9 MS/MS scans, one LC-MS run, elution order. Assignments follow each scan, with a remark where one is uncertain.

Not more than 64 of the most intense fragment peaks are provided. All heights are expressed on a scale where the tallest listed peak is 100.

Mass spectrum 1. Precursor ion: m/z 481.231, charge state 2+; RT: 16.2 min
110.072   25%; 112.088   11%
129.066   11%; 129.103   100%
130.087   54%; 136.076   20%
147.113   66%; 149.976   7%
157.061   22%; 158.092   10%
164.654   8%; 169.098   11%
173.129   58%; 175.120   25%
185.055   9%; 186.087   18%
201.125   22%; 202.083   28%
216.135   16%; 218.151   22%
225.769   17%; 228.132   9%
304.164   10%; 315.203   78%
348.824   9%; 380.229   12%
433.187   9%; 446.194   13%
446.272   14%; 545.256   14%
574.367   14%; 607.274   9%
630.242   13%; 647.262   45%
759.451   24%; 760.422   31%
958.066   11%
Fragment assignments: no assignments
Interpretation: unknown

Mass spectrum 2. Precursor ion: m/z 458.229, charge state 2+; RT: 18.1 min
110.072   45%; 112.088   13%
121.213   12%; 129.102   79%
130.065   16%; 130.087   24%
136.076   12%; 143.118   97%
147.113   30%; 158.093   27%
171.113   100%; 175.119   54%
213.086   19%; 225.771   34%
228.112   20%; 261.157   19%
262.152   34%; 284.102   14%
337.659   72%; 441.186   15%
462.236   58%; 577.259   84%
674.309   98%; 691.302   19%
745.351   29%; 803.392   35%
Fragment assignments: 175.12: y1 +R, 262.15: y2 +S, 462.24: y4 +AE, 577.26: y5 +D, 674.31: y6 +P, 337.66: y6^2, 745.35: y7 +A, 171.11: b2 +GL, 158.09: y1-17, 143.12: a2, 213.09: int PD, 112.09: immonium R-17
Interpretation: GLAPDAESR
How sure: 0.95

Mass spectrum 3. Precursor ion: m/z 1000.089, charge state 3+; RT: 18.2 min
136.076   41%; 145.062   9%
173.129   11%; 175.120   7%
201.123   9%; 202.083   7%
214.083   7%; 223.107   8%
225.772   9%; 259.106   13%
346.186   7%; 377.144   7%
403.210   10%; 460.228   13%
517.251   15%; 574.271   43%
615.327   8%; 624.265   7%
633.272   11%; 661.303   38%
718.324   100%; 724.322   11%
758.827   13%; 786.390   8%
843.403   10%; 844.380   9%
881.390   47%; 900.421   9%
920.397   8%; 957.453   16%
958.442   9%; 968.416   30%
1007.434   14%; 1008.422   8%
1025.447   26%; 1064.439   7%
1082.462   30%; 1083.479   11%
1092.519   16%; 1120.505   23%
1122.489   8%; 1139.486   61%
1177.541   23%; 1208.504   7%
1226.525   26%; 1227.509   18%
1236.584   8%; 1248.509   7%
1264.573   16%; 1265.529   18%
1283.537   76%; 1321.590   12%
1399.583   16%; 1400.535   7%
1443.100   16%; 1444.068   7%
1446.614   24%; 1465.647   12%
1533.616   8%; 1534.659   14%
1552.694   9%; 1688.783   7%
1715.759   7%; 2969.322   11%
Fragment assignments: no assignments
Interpretation: no reliable match

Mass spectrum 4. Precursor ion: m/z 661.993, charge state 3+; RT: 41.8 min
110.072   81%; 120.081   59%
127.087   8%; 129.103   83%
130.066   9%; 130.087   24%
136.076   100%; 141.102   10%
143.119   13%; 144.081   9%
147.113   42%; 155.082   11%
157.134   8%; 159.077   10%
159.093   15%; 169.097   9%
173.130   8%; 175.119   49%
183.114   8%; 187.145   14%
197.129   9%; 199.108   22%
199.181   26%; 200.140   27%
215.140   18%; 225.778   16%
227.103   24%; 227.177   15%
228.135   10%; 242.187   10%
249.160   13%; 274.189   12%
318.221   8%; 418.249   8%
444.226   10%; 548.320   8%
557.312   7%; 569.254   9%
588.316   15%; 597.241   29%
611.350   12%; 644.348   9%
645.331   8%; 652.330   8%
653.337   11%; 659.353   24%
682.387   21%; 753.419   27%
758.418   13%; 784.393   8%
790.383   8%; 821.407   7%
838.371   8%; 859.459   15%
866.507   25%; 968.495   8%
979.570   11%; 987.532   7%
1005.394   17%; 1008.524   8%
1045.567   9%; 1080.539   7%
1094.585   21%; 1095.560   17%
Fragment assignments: no assignments
Interpretation: unidentified

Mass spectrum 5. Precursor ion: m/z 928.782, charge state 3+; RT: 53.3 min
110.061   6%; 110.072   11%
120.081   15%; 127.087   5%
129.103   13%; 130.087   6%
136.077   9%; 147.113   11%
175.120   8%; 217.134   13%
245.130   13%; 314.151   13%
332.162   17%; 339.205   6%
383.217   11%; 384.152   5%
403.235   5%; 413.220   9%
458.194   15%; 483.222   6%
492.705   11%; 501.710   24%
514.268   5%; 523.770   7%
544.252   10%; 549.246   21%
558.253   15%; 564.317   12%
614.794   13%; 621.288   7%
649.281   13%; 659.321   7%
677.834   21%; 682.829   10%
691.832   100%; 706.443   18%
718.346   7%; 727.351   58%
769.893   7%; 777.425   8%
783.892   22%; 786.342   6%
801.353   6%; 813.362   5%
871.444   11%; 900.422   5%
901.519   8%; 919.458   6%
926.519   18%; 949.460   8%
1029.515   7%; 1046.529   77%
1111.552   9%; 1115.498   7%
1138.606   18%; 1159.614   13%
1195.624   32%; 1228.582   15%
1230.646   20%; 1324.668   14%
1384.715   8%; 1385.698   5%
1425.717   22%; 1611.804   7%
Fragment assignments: no assignments
Interpretation: unidentified

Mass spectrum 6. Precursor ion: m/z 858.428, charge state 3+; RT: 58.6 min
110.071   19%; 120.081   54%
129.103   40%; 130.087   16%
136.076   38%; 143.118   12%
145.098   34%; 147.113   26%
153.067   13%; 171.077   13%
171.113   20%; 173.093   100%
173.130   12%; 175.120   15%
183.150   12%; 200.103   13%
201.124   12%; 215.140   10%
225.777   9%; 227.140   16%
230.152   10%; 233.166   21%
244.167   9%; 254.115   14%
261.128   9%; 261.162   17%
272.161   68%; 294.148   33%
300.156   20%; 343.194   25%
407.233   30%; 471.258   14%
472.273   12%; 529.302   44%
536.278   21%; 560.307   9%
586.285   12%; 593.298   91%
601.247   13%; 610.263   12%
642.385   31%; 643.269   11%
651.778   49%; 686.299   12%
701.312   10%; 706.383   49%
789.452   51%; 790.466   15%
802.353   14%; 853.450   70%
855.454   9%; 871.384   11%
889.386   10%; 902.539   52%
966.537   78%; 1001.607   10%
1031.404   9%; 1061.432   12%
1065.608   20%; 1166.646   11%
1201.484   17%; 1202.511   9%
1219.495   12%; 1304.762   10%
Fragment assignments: no assignments
Interpretation: no peptide assigned

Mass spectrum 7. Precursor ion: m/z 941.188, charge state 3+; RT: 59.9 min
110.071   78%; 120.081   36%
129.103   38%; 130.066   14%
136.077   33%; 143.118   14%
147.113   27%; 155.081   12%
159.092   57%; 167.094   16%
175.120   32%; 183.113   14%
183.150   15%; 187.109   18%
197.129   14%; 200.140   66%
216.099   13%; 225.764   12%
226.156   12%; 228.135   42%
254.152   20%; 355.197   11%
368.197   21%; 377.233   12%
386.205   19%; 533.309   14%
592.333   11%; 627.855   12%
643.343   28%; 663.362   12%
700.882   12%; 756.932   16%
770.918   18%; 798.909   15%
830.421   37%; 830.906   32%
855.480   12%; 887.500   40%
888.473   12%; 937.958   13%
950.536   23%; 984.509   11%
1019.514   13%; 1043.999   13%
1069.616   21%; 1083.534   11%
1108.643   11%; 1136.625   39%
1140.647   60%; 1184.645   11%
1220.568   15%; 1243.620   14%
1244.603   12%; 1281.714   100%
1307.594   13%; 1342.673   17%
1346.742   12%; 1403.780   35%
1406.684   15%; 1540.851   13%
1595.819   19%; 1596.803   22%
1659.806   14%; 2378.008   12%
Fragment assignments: 175.12: y1 +R, 643.34: y5, 855.48: y7 +LV, 1069.62: y9 +TL, 1184.65: y10 +D, 1281.71: y11 +P, 950.54: b9, 1136.63: b10 +W, 1346.74: b12 +PL, 1403.78: b13 +G, 1540.85: b14 +H, 770.92: b14^2, 700.88: y12-18^2, 110.07: immonium H, 159.09: immonium W
Interpretation: RPPGLQSTLWPLGHPDTLLVPEIER
How sure: 0.90
Probable co-eluting peptide: NLTGIWNFTNPGVVSHNEILEM(+15.99)YR (3+), giving 228.14: b2, 386.21: b4, 1220.57: y9, 1307.59: y10, 1659.81: y14

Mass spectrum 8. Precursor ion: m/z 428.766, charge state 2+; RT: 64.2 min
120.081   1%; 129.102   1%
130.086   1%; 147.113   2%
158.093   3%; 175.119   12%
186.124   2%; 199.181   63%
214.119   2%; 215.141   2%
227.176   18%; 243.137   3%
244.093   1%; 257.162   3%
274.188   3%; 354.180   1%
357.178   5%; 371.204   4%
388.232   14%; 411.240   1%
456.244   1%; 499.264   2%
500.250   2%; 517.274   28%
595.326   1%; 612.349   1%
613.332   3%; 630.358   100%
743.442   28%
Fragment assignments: no assignments
Interpretation: none found

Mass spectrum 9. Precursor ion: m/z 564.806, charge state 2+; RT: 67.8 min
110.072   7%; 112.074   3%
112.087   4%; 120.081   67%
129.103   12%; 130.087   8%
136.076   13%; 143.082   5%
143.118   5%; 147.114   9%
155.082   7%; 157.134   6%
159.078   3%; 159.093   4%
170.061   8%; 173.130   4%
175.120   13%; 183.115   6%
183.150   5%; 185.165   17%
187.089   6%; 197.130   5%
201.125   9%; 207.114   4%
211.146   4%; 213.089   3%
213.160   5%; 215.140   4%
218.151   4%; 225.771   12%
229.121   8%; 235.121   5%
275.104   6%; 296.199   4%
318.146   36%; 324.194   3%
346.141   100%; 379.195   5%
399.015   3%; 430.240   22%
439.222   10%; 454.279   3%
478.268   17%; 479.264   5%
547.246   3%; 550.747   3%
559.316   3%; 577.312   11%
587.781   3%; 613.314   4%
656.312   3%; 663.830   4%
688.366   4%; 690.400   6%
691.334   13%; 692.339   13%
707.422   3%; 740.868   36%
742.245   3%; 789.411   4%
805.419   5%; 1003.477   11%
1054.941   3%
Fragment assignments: 175.12: y1 +R, 430.24: y4 +PSA, 577.31: y5 +F, 690.40: y6 +L, 805.42: y7 +D, 324.19: b3 +(-17.03)-QVL, 439.22: b4 +D, 183.12: a2, 296.20: a3, 112.09: immonium R-17, 120.08: immonium F
Interpretation: (-17.03)-QVLDLFPSAR
How sure: 0.55

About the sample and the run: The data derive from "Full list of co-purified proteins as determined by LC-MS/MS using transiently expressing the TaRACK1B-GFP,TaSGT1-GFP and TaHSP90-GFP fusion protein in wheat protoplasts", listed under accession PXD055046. Species of origin: Triticum aestivum. GFP-tagged wheat proteins TaRACK1B, TaSGT1 and TaHSP90 were transiently expressed in wheat protoplasts and immunoprecipitated to identify their co-purifying interacting proteins by LC-MS/MS. Each run holds the pull-down of one bait protein. Experimental condition: material: protoplasts; genotype: transient expression of TaSGT1-GFP; treatment: bait TaSGT1-GFP; time: 16 h after transfection; extract: immunoprecipitation eluate. Proteins were digested with trypsin. Fragmentation used: HCD.